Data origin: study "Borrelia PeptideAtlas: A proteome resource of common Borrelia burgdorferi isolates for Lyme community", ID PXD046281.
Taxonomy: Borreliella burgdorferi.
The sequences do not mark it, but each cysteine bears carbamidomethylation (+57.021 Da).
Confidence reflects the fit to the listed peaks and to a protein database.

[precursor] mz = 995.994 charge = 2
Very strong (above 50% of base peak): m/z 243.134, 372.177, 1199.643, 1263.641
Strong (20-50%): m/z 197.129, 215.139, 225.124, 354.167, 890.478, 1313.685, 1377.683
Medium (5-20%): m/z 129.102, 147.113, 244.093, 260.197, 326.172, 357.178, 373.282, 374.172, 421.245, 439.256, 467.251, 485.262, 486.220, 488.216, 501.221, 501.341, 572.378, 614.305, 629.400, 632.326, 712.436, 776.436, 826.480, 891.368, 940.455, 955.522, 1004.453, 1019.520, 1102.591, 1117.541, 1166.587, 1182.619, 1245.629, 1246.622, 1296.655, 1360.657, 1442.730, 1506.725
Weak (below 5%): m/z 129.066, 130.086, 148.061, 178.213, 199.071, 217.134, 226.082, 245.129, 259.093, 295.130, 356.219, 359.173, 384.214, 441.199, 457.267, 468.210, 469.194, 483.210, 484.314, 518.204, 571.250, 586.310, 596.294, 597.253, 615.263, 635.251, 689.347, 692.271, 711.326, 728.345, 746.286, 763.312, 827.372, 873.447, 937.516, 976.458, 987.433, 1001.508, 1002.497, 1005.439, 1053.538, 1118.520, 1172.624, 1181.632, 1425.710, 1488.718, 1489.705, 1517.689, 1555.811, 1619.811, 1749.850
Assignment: EIELENPFENM(+15.99)GAQLLK (prob. 0.99)
Matched intensity: 82%
Order not shown by the fragments: E1-I2
Fragment matches:
mz,ion
147.113,y1
260.197,y2
373.282,y3
501.341,y4
572.378,y5
629.400,y6
776.436,y7
890.478,y8
1019.520,y9
1166.587,y10
1263.641,y11
632.326,y11++
1377.683,y12
689.347,y12++
1506.725,y13
1619.811,y14
243.134,b2
372.177,b3
485.262,b4
614.305,b5
728.345,b6
129.102,y1-H2O
130.086,y1-NH3
484.314,y4-NH3
712.436,y7-CH4SO
826.480,y8-CH4SO
873.447,y8-NH3
955.522,y9-CH4SO
1001.508,y9-H2O
1002.497,y9-NH3
1102.591,y10-CH4SO
1199.643,y11-CH4SO
1245.629,y11-H2O
1246.622,y11-NH3
1313.685,y12-CH4SO
1360.657,y12-NH3
1442.730,y13-CH4SO
1488.718,y13-H2O
1489.705,y13-NH3
1555.811,y14-CH4SO
225.124,b2-H2O
354.167,b3-H2O
467.251,b4-H2O
596.294,b5-H2O
711.326,b6-NH3
215.139,a2
457.267,a4
586.310,a5
129.066,internal GA
217.134,internal PF-CO
226.082,internal EN-H2O
244.093,internal EN
245.129,internal PF
356.219,internal IEL
357.178,internal LEN
359.173,internal NPF
374.172,internal PFE
486.220,internal ELEN
488.216,internal ENPF
635.251,internal PFENM(+15.99)
692.271,internal PFENM(+15.99)G